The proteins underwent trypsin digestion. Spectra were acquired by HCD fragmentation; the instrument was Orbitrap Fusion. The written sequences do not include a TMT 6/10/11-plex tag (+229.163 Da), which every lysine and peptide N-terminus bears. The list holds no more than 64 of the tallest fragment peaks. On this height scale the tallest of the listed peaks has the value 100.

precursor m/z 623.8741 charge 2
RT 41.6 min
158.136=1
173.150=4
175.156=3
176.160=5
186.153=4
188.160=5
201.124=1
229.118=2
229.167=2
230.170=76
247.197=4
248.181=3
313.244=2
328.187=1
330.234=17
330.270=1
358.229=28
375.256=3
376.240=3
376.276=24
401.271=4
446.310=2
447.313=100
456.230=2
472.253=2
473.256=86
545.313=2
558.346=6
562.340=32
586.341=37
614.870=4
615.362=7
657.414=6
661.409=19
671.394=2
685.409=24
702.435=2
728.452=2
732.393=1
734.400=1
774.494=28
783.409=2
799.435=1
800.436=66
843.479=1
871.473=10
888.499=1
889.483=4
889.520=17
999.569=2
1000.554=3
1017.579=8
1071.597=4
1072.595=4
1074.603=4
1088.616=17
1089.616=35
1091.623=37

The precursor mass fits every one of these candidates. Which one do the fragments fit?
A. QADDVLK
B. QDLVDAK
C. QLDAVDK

Answer: B
Matched b and y ions: 4 for A, 12 for B and 6 for C.

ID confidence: very strong
Fragment assignments: 447.313 y2+, 473.256 b2+, 230.170 intact tag, 800.436 b5+, 586.341 b3+, 562.340 y3+, 774.494 y5+, 358.229 b1+, 685.409 b4+, 376.276 y1+, 661.409 y4+, 889.520 y6+, 330.234 a1+, 871.473 b6+, 615.362 prec-NH3++, 558.346 a3+, 657.414 a4+, 614.870 prec-H2O++, 783.409 b5-NH3+, 545.313 y3-NH3+, 456.230 b2-NH3+, 229.118 int. DL, 328.187 int. DLV, 201.124 int. DL-CO, 843.479 a6+